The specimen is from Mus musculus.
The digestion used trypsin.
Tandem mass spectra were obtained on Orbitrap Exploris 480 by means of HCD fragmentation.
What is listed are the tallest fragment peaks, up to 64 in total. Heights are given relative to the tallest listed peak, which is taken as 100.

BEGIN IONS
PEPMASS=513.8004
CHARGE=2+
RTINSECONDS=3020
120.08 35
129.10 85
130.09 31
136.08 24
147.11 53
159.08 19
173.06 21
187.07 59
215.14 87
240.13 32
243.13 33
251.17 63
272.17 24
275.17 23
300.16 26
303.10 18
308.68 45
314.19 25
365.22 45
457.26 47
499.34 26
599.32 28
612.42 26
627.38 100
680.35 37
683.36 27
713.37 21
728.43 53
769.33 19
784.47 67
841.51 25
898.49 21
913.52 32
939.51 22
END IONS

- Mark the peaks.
  215.14,a2
784.47,y7
457.26,y8²⁺
243.13,b2
913.52,y8
499.34,y4
612.42,y5
300.16,b3
272.17,y2

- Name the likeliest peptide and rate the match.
  - LEGDIKVPR	99%

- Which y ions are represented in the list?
  y2, y4, y5, y7 and y8.

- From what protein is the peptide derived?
  AHNAK nucleoprotein (Ahnak, E9Q616), residues 3046 to 3054.

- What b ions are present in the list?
  b2 and b3.

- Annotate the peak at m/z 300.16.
  The ion b3 accounts for m/z 300.16: the first 3 residues (LEG), charge 1+.